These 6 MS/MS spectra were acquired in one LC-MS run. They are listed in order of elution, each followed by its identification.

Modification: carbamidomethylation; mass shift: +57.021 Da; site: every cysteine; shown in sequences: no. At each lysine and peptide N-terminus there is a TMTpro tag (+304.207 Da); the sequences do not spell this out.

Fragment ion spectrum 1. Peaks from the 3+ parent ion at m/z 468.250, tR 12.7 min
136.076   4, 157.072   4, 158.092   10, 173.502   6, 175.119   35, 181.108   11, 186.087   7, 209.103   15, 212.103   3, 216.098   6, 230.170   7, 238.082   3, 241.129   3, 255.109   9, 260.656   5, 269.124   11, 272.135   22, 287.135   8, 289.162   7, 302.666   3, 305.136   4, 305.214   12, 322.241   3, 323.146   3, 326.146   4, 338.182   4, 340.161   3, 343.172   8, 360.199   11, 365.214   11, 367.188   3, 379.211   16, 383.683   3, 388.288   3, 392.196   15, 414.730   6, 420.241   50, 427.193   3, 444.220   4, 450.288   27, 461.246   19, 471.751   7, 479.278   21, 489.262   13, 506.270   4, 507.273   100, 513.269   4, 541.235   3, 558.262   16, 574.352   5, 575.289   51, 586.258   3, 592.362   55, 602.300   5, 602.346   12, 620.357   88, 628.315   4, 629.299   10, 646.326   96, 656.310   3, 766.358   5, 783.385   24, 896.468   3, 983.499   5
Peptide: DSLHANTANR, probability 0.99
Fragment matches: 158.092 -> y1-NH3+, 175.119 -> y1+, 181.108 -> HA-CO internal, 186.087 -> AN internal, 209.103 -> HA internal, 216.098 -> NT internal, 269.124 -> ANT-H2O internal, 272.135 -> y2-NH3+, 287.135 -> ANT internal, 289.162 -> y2+, 305.214 -> cleaved tag, 323.146 -> HAN internal, 338.182 -> SLH internal, 343.172 -> y3-NH3+, 360.199 -> y3+, 379.211 -> b4++, 383.683 -> y7-NH3++, 392.196 -> y7++, 414.730 -> b5++, 420.241 -> b1+, 444.220 -> y4-NH3+, 461.246 -> y4+, 471.751 -> b6++, 479.278 -> a2+, 489.262 -> b2-H2O+, 507.273 -> b2+, 513.269 -> b7-H2O++, 558.262 -> y5-NH3+, 575.289 -> y5+, 592.362 -> a3+, 602.346 -> b3-H2O+, 620.357 -> b3+, 628.315 -> y6-H2O+, 629.299 -> y6-NH3+, 646.326 -> y6+, 766.358 -> y7-NH3+, 783.385 -> y7+, 896.468 -> y8+, 983.499 -> y9+

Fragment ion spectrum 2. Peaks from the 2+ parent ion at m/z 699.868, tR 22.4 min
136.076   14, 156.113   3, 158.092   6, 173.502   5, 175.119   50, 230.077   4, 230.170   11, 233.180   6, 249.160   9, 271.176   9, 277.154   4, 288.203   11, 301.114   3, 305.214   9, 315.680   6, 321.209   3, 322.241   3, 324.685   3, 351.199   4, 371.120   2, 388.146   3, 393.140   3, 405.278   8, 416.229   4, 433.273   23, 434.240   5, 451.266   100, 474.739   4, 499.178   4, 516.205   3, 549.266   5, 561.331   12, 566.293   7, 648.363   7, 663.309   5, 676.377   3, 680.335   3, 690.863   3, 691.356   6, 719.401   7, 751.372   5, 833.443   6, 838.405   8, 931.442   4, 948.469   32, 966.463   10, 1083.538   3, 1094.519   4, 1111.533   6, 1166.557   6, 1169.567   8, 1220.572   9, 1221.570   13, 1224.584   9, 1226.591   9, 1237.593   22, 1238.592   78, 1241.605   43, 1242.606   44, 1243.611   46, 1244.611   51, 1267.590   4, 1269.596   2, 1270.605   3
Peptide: QQSANDYIR, probability 0.99
Fragment matches: 136.076 -> immonium Y, 158.092 -> y1-NH3+, 175.119 -> y1+, 230.077 -> ND internal, 249.160 -> YI-CO internal, 271.176 -> y2-NH3+, 277.154 -> YI internal, 288.203 -> y2+, 301.114 -> AND internal, 305.214 -> cleaved tag, 388.146 -> SAND internal, 393.140 -> NDY internal, 405.278 -> a1+, 433.273 -> b1+, 434.240 -> y3-NH3+, 451.266 -> y3+, 549.266 -> y4-NH3+, 561.331 -> b2+, 566.293 -> y4+, 648.363 -> b3+, 663.309 -> y5-NH3+, 680.335 -> y5+, 690.863 -> precursor-H2O++, 691.356 -> precursor-NH3++, 719.401 -> b4+, 751.372 -> y6+, 833.443 -> b5+, 838.405 -> y7+, 931.442 -> b6-NH3+, 948.469 -> b6+, 966.463 -> y8+, 1083.538 -> a7+, 1111.533 -> b7+

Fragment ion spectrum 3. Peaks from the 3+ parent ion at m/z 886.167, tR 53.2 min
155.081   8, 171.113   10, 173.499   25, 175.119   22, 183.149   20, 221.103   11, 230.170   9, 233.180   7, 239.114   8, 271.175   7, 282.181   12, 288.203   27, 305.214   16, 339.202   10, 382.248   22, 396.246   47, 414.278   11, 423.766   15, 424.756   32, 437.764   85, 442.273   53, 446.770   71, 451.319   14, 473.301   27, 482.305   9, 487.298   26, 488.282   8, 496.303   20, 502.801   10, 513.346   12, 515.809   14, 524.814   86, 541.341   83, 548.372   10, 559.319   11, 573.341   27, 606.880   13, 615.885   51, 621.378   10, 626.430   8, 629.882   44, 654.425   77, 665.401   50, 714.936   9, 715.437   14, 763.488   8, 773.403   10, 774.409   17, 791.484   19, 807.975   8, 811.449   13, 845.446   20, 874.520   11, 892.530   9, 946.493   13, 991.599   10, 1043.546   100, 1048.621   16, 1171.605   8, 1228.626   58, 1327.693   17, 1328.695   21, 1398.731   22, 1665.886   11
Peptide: HVIHTVGPIAVGQPTASQAAELR, probability 0.99
Fragment matches: 155.081 -> GP internal, 171.113 -> AV internal, 175.119 -> y1+, 221.103 -> HT-H2O internal, 239.114 -> HT internal, 271.175 -> b2++, 282.181 -> PIA internal, 288.203 -> y2+, 305.214 -> cleaved tag, 339.202 -> GPIA internal, 396.246 -> b4++, 414.278 -> a1+, 437.764 -> b5-H2O++, 442.273 -> b1+, 446.770 -> b5++, 487.298 -> b6-H2O++, 488.282 -> y4+, 496.303 -> b6++, 513.346 -> a2+, 515.809 -> b7-H2O++, 524.814 -> b7++, 541.341 -> b2+, 559.319 -> y5+, 573.341 -> b8++, 626.430 -> a3+, 629.882 -> b9++, 654.425 -> b3+, 665.401 -> b10++, 714.936 -> b11++, 715.437 -> b11++ isotope, 763.488 -> a4+, 774.409 -> y7+, 791.484 -> b4+, 845.446 -> y8+, 874.520 -> b5-H2O+, 892.530 -> b5+, 946.493 -> y9+, 991.599 -> b6+, 1043.546 -> y10+, 1048.621 -> b7+, 1171.605 -> y11+, 1228.626 -> y12+, 1327.693 -> y13+, 1328.695 -> y13+ isotope, 1398.731 -> y14+, 1665.886 -> y17+

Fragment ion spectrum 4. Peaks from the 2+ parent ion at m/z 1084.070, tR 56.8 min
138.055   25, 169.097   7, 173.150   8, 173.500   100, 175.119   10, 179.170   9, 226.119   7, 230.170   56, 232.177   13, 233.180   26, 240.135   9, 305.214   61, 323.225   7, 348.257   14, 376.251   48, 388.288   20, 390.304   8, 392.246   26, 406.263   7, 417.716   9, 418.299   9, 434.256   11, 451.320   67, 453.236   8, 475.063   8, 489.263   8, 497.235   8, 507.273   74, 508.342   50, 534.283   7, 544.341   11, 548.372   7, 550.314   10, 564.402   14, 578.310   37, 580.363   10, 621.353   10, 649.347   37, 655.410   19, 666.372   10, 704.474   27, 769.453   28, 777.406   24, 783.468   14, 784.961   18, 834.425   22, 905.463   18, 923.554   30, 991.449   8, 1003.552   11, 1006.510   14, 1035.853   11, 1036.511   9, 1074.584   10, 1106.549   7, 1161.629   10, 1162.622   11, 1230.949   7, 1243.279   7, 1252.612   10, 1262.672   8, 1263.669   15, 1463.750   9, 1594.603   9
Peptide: SDAAQGATSASFNFGK, probability 0.99
Fragment matches: 305.214 -> cleaved tag, 392.246 -> b1+, 451.320 -> y1+, 489.263 -> b2-H2O+, 507.273 -> b2+, 508.342 -> y2+, 550.314 -> a3+, 578.310 -> b3+, 621.353 -> a4+, 649.347 -> b4+, 655.410 -> y3+, 769.453 -> y4+, 777.406 -> b5+, 834.425 -> b6+, 905.463 -> b7+, 1003.552 -> y6+, 1006.510 -> b8+, 1074.584 -> y7+, 1161.629 -> y8+, 1262.672 -> y9+

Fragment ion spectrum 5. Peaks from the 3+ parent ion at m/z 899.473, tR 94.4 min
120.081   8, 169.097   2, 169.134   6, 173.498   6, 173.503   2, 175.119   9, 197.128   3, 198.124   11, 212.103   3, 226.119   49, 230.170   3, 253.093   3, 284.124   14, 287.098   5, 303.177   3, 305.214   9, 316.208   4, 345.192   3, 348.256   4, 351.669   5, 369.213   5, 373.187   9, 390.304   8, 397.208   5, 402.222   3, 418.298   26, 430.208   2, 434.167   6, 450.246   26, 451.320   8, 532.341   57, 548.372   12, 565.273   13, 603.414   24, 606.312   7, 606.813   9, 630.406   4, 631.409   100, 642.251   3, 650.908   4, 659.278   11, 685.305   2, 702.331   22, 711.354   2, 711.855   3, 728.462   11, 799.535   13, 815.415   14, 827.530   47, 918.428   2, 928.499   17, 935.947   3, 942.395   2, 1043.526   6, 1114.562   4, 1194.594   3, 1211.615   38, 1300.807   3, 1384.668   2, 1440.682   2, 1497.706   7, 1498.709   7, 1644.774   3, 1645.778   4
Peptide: INVPVPQFGGGDPADIIHDFQR, probability 0.99
Fragment matches: 120.081 -> immonium F, 169.097 -> PA internal, 169.134 -> VP-CO internal, 175.119 -> y1+, 197.128 -> VP internal, 198.124 -> PQ-CO internal, 226.119 -> PQ internal, 253.093 -> HD internal, 284.124 -> DPA internal, 287.098 -> GGGD internal, 303.177 -> y2+, 305.214 -> cleaved tag, 351.669 -> y5++, 373.187 -> PQF internal, 390.304 -> a1+, 397.208 -> PADI internal, 418.298 -> b1+, 430.208 -> PQFG internal, 450.246 -> y3+, 532.341 -> b2+, 565.273 -> y4+, 603.414 -> a3+, 606.312 -> y10++, 606.813 -> y10++ isotope, 631.409 -> b3+, 685.305 -> y5-NH3+, 702.331 -> y5+, 728.462 -> b4+, 799.535 -> a5+, 815.415 -> y6+, 827.530 -> b5+, 928.499 -> y7+, 1043.526 -> y8+, 1114.562 -> y9+, 1194.594 -> y10-NH3+, 1211.615 -> y10+, 1440.682 -> y13+, 1497.706 -> y14+, 1498.709 -> y14+ isotope, 1644.774 -> y15+, 1645.778 -> y15+ isotope

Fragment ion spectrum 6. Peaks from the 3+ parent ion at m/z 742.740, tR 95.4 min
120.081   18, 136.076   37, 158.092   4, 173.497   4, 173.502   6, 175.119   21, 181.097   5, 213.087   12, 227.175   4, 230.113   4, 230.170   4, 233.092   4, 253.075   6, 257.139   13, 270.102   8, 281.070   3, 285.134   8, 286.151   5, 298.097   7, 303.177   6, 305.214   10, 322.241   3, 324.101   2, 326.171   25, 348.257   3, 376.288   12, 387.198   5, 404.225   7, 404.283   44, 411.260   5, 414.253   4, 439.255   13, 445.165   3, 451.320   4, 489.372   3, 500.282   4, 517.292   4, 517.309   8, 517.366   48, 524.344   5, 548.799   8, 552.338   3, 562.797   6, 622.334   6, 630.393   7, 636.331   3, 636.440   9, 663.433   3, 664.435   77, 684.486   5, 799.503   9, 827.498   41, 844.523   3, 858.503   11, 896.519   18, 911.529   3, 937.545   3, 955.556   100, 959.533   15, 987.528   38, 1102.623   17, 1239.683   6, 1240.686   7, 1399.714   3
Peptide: VLFYCHFPDLLLTQR, probability 0.99
Fragment matches: 120.081 -> immonium F, 136.076 -> immonium Y, 158.092 -> y1-NH3+, 175.119 -> y1+, 213.087 -> PD internal, 227.175 -> LL internal, 230.113 -> TQ internal, 257.139 -> HF-CO internal, 270.102 -> CH-CO internal, 285.134 -> HF internal, 286.151 -> y2-NH3+, 298.097 -> CH internal, 303.177 -> y2+, 305.214 -> cleaved tag, 324.101 -> YC internal, 326.171 -> PDL internal, 376.288 -> a1+, 387.198 -> y3-NH3+, 404.225 -> y3+, 404.283 -> b1+, 439.255 -> PDLL internal, 445.165 -> CHF internal, 489.372 -> a2+, 500.282 -> y4-NH3+, 517.309 -> y4+, 517.366 -> b2+, 552.338 -> PDLLL internal, 562.797 -> b6++, 630.393 -> y5+, 636.331 -> b7++, 636.440 -> a3+, 664.435 -> b3+, 799.503 -> a4+, 827.498 -> b4+, 858.503 -> y7+, 937.545 -> y8-H2O+, 955.556 -> y8+, 959.533 -> a5+, 987.528 -> b5+, 1102.623 -> y9+, 1239.683 -> y10+, 1240.686 -> y10+ isotope, 1399.714 -> y11+

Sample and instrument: Sample: Rattus norvegicus. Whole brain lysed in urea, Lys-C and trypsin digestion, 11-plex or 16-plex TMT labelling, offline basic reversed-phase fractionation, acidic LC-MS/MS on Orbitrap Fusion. Conditions of this sample: material: whole brain. Digested with trypsin. Peptides were fragmented with HCD and the spectra were recorded on Orbitrap Fusion.